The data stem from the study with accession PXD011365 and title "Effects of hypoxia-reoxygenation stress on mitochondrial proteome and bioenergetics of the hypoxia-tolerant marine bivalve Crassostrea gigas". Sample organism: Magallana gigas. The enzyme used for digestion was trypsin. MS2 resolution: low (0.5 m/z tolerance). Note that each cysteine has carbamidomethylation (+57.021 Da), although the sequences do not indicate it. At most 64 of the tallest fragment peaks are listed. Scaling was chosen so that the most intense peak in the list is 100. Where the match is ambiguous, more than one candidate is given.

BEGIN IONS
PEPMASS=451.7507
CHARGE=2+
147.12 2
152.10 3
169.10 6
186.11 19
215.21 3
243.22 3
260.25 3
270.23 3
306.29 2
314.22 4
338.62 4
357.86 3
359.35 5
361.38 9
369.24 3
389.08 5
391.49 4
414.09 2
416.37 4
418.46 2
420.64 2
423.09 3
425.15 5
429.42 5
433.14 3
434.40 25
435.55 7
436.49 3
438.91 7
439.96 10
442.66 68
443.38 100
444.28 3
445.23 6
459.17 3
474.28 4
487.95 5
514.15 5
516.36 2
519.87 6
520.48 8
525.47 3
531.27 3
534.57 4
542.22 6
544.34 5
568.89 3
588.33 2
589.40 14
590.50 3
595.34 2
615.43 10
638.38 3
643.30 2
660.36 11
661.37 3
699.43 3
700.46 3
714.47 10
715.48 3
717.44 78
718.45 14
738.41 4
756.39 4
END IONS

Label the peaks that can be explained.
147.12 = y1; 260.25 = y2; 361.38 = y3; 474.28 = y4; 589.40 = y5; 717.44 = y6; 186.11 = b2; 314.22 = b3; 542.22 = b5; 643.30 = b6; 756.39 = b7; 243.22 = y2-17; 699.43 = y6-18; 169.10 = b2-17; 738.41 = b7-18; 615.43 = a6; 442.66 = precursor-18^2; 590.50 = y5 isotope; 718.45 = y6 isotope

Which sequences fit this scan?
1. GQQDLTIK, probability 0.99

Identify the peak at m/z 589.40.
m/z 589.40 corresponds to y5, i.e. the last 5 residues (DLTIK), charge 1+.

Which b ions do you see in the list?
b2, b3, b5, b6 and b7.

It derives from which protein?
Protein-serine/threonine kinase (CGI_10016563, K1RCH3), residues 275 to 282 (not unique: other genes encoding it, 3).

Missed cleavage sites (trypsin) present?
None were missed.